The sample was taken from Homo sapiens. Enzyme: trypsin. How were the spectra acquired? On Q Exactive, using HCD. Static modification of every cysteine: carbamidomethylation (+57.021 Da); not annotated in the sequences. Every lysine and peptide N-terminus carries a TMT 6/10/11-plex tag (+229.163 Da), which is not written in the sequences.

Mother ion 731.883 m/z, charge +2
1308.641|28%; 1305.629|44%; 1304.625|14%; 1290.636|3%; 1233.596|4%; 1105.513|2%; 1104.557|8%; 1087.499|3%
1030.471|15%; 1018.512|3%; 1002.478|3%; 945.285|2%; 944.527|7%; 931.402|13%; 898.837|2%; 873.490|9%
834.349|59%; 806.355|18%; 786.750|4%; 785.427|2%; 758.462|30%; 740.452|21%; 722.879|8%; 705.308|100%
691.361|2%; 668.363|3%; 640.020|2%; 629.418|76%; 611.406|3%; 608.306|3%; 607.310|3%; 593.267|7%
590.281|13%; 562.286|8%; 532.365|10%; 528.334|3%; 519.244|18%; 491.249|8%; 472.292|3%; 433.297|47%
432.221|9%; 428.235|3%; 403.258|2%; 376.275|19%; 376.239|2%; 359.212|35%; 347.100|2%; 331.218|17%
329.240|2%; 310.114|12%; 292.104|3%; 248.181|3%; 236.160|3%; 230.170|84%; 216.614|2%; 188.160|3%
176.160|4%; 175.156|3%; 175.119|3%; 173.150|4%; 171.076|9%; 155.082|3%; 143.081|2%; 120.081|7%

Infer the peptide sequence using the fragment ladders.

Precursor: m/z 731.883; charge: 2+; neutral mass: 1461.751 Da.

Start at 19.018 (water plus a proton) and follow the y series from the C-terminus:
y1 376.275: +357.257 = K(+229.16)
y2 433.297: +57.022 = G
y3 532.365: +99.068 = V
y4 629.418: +97.053 = P
y5 758.462: +129.044 = E
y6 873.490: +115.028 = D
y7 944.527: +71.037 = A
y8 1104.557: +160.030 = C(+57.02)
Delta (MH+ - last y): 358.20 = E with the terminal +229.16

Series: b; read from: N-terminus; start: a proton (1.007):
b1 359.212: +358.205 = E with the terminal +229.16
b2 519.244: +160.032 = C(+57.02)
b3 590.281: +71.037 = A
b4 705.308: +115.027 = D
b5 834.349: +129.041 = E
b6 931.402: +97.053 = P
b7 1030.471: +99.069 = V
b8 1087.499: +57.028 = G
Gap from the last b ion to MH+ - H2O: 357.25 = K(+229.16)

Peptide match ECADEPVGK; calc. mass 1461.754 Da.

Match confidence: 99%
Annotation: 230.170 intact tag, 331.218 a1, 347.100 internal-CAD, 359.212 b1, 376.275 y1, 433.297 y2, 491.249 a2, 519.244 b2, 532.365 y3, 562.286 a3, 590.281 b3, 611.406 y4-H2O, 629.418 y4, 705.308 b4, 722.879 p-H2O 2+, 740.452 y5-H2O, 758.462 y5, 806.355 a5, 834.349 b5, 873.490 y6, 931.402 b6, 944.527 y7, 1002.478 a7, 1030.471 b7, 1087.499 b8, 1104.557 y8